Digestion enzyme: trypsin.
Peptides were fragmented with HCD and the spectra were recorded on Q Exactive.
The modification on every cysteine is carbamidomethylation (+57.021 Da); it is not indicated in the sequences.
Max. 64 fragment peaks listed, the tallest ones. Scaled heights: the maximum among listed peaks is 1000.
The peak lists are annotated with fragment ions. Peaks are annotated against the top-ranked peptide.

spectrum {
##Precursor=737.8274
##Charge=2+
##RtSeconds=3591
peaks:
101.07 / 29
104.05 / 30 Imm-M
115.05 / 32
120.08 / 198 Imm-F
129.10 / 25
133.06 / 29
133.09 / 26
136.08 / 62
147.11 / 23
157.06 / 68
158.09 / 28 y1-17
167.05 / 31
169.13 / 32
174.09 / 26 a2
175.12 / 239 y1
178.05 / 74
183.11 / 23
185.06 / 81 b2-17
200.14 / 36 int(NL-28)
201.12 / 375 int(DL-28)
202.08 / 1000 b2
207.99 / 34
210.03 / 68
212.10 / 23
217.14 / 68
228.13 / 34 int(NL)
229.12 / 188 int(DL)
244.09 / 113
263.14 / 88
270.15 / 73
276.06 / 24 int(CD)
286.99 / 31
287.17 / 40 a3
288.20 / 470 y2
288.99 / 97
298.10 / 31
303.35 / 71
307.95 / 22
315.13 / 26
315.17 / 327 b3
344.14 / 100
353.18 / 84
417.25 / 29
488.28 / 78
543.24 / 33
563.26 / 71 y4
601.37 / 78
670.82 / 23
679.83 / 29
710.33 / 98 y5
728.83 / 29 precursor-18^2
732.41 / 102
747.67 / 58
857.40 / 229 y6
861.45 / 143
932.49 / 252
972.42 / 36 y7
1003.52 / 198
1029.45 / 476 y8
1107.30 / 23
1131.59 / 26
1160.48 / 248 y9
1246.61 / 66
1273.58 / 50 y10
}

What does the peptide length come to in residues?
It contains 12 residues.

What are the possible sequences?
SNLMGDFFCDLR, probability 99%

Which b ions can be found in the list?
b2 and b3.

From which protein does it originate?
WSC domain-containing protein (BOX15_Mlig001771g1, A0A267GHV5), residues 84 to 95.

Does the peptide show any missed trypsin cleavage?
Missed cleavages: none.

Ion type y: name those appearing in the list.
y1, y2, y4, y5, y6, y7, y8, y9 and y10.